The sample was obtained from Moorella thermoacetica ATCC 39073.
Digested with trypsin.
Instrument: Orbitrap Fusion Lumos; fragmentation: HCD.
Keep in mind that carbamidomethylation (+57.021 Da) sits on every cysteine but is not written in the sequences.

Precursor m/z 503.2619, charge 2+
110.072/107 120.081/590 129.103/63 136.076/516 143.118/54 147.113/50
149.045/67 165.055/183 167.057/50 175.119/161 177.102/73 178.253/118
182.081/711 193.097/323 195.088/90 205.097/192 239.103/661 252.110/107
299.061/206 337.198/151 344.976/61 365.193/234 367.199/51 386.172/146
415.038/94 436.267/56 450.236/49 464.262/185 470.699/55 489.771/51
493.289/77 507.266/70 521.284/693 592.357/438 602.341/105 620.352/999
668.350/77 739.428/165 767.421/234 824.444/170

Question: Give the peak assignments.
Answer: 182.081 is y1 | 239.103 is y2 | 386.172 is y3 | 195.088 is b2 | 252.110 is b3 | 365.193 is b4 | 464.262 is b5 | 521.284 is b6 | 620.352 is b7 | 767.421 is b8 | 824.444 is b9 | 602.341 is b7-H2O | 337.198 is a4 | 436.267 is a5 | 493.289 is a6 | 592.357 is a7 | 739.428 is a8 | 177.102 is internal-FG-CO | 205.097 is internal-FG | 110.072 is Imm-H | 120.081 is Imm-F | 136.076 is Imm-Y

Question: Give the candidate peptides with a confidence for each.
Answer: {"HGGIVGVFGY": "very high"}

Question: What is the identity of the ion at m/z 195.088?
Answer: Peak m/z 195.088 -> b2: the first 2 residues (HG), charge 1+.